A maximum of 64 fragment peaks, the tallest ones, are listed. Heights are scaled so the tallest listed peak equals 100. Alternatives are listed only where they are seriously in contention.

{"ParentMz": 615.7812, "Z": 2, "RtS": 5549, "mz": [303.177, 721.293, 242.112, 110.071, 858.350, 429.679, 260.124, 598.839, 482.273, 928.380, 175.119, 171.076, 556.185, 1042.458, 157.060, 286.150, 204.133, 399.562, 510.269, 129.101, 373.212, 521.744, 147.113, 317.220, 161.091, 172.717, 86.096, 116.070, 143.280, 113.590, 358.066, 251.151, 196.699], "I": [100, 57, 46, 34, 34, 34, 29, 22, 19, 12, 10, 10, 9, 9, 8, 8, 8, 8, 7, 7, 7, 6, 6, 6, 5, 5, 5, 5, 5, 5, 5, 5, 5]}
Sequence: STALHGDMDQR
Posterior probability: 99%
Calculated monoisotopic mass: 1229.5459 Da
Mass error: +1.6 ppm
Cleavages seen: 6 of 10
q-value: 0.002
From protein: DEAD-box ATP-dependent RNA helicase RhpA (rhpA, O25029)
Organism: Helicobacter pylori
Peak identities:
86.096  Imm-L/I
110.071  Imm-H
161.091  a2+
171.076  b2-H2O+
175.119  y1+
242.112  b3-H2O+
251.151  int LH
260.124  b3+
286.150  y2-NH3+
303.177  y2+
373.212  b4+
429.679  y7++
482.273  a5+
510.269  b5+
521.744  y9++
721.293  y6+
858.350  y7+
928.380  b9+

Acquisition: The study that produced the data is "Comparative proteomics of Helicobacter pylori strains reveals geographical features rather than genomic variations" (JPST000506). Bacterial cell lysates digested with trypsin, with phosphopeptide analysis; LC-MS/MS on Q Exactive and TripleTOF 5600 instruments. Sample conditions: organism: Helicobacter pylori. The digesting enzyme was trypsin.